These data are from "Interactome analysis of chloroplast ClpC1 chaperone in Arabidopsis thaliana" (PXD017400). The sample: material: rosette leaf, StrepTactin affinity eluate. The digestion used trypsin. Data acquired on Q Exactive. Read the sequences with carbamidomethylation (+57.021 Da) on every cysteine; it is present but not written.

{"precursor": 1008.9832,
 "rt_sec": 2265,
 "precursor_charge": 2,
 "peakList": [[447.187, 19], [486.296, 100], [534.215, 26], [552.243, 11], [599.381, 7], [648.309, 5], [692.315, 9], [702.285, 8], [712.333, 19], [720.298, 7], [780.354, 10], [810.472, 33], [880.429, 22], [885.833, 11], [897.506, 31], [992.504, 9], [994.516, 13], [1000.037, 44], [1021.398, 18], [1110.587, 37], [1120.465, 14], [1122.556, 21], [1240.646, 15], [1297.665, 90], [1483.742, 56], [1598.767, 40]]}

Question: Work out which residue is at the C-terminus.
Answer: Lysine, written K.

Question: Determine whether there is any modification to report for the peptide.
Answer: No reportable modification.

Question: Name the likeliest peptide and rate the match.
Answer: SPSFDWGEDVSPNIPLEK, 0.99

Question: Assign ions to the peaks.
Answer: y4 = 486.296, y5 = 599.381, y7 = 810.472, y8 = 897.506, y11 = 1240.646, y12 = 1297.665, y13 = 1483.742, y14 = 1598.767, b5 = 534.215, b6 = 720.298, b9 = 1021.398, b10 = 1120.465, b6-H2O = 702.285, int. PSFD = 447.187

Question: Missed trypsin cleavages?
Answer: No.

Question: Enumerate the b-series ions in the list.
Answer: b5, b6, b9 and b10.

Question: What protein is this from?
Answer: Isoamylase 2, chloroplastic (ISA2, Q8L735), residues 346 to 363 (not unique: other genes encoding it, 1).